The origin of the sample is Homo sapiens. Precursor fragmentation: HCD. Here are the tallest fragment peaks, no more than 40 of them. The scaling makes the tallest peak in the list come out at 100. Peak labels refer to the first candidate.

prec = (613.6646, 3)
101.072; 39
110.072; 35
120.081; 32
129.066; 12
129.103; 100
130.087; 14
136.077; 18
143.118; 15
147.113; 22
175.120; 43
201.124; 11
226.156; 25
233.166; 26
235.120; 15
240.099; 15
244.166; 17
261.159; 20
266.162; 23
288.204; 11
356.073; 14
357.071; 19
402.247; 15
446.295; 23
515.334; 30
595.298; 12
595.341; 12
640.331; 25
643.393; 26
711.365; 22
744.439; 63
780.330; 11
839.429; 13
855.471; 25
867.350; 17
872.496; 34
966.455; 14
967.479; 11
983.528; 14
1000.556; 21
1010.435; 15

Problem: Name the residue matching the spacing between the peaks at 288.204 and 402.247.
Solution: Difference 114.043, in line with asparagine (N) (residue mass 114.043).

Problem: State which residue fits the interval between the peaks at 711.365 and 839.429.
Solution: The separation is 128.064, consistent with glutamine (Q) at residue mass 128.059.

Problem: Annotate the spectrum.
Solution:
175.12,y1 +R
288.20,y2 +L
402.25,y3 +N
515.33,y4 +L
643.39,y5 +Q
744.44,y6 +T
872.50,y7 +Q
1000.56,y8 +Q
226.16,b2 +PK
640.33,b6
711.37,b7 +A
839.43,b8 +Q
967.48,b9 +Q
855.47,y7-NH3
983.53,y8-NH3
101.07,immonium Q

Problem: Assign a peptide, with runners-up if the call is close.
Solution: PKEDGLAQQQTQLNLR - 0.99